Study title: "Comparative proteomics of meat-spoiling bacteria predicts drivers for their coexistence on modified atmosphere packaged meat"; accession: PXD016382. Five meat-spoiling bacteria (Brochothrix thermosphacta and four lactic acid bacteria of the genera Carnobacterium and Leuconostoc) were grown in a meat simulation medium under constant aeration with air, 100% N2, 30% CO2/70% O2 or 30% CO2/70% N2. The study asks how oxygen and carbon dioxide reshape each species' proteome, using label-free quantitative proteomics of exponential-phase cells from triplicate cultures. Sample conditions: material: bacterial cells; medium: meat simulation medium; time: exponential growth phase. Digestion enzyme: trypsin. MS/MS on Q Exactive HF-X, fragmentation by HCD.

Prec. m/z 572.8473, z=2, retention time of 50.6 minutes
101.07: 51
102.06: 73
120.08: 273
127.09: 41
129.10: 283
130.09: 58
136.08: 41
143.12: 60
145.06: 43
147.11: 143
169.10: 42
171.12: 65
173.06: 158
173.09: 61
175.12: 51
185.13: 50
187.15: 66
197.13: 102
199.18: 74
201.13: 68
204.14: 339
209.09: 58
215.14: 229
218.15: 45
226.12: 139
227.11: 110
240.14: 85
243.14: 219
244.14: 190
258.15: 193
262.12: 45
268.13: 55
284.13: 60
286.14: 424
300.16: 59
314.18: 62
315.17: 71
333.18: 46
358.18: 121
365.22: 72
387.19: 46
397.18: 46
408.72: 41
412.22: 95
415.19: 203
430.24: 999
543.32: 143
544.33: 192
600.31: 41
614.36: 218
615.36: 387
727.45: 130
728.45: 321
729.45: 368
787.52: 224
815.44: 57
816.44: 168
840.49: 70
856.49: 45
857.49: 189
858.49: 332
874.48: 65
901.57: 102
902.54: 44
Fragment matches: 147.11 -> y1 +K; 218.15 -> y2 +A; 365.22 -> y3 +F; 787.52 -> y7; 901.57 -> y8 +N; 358.18 -> b3 +DKN; 129.10 -> y1-H2O; 130.09 -> y1-NH3; 201.13 -> y2-NH3; 226.12 -> b2-H2O; 227.11 -> b2-NH3; 120.08 -> F immonium
Match: DKNPLLVFAK (90%)
Calculated monoisotopic mass: 1143.6652 Da
Precursor mass error: +13.0 ppm
Explained intensity: 18%
Backbone bonds with an ion: 5 of 9
Order not shown by the fragments: D1-K2, P4-V7
Further peaks fit a co-eluting peptide: DGLEIALPEGK (2+), giving 173.06 -> b2; 204.14 -> y2; 286.14 -> b3; 333.18 -> y3; 415.19 -> b4; 430.24 -> y4; 543.32 -> y5; 614.36 -> y6; 727.45 -> y7; 856.49 -> y8